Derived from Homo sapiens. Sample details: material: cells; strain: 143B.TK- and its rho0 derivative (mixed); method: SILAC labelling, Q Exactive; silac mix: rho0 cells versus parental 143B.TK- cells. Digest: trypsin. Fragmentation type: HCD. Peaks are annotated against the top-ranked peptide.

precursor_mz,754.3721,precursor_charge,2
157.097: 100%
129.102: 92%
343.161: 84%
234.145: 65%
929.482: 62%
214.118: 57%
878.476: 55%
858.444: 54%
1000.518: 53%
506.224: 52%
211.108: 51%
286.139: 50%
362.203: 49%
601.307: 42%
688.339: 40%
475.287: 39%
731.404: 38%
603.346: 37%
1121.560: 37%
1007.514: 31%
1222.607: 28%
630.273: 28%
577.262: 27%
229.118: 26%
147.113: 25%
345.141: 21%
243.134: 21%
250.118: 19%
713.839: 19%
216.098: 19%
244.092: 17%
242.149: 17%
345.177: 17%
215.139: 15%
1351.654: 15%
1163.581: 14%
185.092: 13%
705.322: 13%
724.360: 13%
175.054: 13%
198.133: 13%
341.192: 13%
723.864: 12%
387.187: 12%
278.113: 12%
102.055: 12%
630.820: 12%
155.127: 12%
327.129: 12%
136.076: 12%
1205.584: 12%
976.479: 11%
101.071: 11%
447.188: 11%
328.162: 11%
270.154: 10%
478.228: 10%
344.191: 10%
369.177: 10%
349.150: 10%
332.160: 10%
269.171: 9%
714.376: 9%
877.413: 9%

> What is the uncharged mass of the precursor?
1506.730 Da [(m/z − 1.00728) × 2].

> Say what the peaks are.
101.071  immonium Q
102.055  immonium E
129.102  a_1
147.113  y_1
157.097  b_1
216.098  internal TN
234.145  y_2
242.149  internal QL
244.092  internal NE
286.139  b_2
327.129  internal ETN-H2O
344.191  y_3-H2O
345.141  internal ETN
345.177  y_3-NH3
362.203  y_3
369.177  b_3-H2O
387.187  b_3
475.287  y_4
603.346  y_5
630.273  b_5
714.376  y_6-NH3
731.404  y_6
878.476  y_7
1007.514  y_8
1121.560  y_9
1205.584  y_10-NH3
1222.607  y_10
1351.654  y_11

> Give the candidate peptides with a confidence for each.
* (carb)-LETNEFQQLQSK, 0.99

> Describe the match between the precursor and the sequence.
That is an error of -1.2 ppm, since the calculated m/z is 754.3730.

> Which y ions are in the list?
y1, y2, y3, y4, y5, y6, y7, y8, y9, y10 and y11.

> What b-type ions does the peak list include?
b1, b2, b3 and b5.